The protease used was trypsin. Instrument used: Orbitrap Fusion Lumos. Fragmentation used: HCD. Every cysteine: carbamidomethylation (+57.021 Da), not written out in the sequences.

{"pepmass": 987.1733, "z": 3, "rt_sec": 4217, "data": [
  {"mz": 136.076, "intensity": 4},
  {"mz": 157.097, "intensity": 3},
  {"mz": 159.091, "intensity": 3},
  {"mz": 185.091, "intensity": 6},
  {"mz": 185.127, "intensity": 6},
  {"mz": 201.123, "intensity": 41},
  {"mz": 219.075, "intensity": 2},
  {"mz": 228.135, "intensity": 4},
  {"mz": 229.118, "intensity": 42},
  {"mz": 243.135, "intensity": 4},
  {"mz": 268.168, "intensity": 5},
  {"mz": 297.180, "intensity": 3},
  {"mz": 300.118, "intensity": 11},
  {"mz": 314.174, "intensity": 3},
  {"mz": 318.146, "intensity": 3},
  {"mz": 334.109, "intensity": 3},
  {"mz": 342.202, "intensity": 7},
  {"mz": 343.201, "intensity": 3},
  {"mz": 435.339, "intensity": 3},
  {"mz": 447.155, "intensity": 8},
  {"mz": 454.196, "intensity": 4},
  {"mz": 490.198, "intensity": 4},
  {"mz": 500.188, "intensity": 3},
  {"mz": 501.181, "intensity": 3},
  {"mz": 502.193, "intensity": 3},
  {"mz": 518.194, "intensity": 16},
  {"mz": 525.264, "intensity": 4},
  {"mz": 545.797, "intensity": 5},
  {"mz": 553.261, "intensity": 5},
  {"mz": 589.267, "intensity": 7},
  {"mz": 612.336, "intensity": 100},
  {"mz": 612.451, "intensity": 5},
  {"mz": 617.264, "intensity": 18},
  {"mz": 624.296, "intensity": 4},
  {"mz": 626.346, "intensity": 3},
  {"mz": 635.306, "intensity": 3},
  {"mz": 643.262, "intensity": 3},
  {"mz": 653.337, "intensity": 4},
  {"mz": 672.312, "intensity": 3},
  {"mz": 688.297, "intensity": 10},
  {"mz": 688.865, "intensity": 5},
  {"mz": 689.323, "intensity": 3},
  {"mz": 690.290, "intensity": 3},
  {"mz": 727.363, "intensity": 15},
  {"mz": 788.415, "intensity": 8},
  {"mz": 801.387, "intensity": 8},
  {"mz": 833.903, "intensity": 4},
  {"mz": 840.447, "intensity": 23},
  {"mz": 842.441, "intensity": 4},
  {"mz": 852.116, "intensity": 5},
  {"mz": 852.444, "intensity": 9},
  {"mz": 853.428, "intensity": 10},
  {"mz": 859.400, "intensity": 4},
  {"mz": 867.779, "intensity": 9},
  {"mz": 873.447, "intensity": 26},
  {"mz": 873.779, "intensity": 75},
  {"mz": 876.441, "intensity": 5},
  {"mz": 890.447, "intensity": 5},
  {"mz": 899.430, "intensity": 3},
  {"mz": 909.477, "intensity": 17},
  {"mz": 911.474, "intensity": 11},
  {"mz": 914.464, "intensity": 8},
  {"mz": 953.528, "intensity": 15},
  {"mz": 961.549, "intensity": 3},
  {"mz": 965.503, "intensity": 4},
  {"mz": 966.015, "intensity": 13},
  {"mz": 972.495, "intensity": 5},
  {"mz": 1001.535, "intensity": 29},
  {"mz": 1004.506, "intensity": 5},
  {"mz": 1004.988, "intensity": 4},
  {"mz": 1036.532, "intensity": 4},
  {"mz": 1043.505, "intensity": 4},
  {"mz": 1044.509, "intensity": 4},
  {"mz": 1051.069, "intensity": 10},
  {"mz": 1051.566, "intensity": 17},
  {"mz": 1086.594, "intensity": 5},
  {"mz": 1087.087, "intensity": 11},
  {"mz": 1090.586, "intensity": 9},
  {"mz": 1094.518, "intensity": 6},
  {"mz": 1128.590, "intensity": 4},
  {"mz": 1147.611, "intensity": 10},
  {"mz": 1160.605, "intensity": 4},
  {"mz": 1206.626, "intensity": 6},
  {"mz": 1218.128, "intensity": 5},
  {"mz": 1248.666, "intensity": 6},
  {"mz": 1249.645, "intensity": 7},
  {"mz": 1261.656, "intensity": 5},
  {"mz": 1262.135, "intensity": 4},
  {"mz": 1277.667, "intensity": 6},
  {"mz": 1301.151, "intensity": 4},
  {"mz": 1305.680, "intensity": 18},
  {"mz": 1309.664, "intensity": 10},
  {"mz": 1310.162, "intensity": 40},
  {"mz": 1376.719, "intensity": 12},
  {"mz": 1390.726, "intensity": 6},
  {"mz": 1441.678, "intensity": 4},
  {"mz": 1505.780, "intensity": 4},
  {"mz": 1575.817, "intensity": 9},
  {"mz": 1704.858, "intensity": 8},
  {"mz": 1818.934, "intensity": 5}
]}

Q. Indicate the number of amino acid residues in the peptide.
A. 29 residues long.

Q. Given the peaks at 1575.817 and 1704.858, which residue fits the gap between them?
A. Measured gap 129.041 versus residue mass 129.043: a match to glutamate (E).

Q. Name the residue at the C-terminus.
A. Arginine, i.e. R.

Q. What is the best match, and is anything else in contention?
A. DLLPSDM(+15.99)AVALLEAQAGTGHIIDPATSAR(+10.01)
Assignment confidence: 98%

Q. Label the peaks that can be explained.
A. [(157.097, "int PS-CO"), (185.091, "int PS"), (185.127, "y1"), (201.123, "a2"), (229.118, "b2"), (243.135, "int LE"), (300.118, "int PSD"), (314.174, "int LEA"), (318.146, "int M(+15.99)AV"), (334.109, "int DM(+15.99)A"), (342.202, "b3"), (343.201, "y3"), (447.155, "int PSDM(+15.99)"), (518.194, "int PSDM(+15.99)A"), (545.797, "y10++"), (612.336, "y6"), (617.264, "int PSDM(+15.99)AV"), (653.337, "y13++"), (688.865, "y14++"), (727.363, "y7"), (788.415, "y16++"), (840.447, "y8"), (859.400, "b8"), (873.447, "y26+++"), (873.779, "y26+++ M+1"), (909.477, "y18++"), (953.528, "y9"), (965.503, "b10-CH4SO"), (966.015, "y19++"), (1001.535, "y20++"), (1051.069, "y21++"), (1051.566, "y21++ M+1"), (1086.594, "y22++"), (1087.087, "y22++ M+1"), (1090.586, "y10"), (1147.611, "y11"), (1248.666, "y12"), (1249.645, "b25-H2O++"), (1277.667, "y26-CH4SO++"), (1301.151, "y26-NH3++"), (1305.680, "y13"), (1309.664, "y26++"), (1376.719, "y14"), (1575.817, "y16"), (1704.858, "y17")]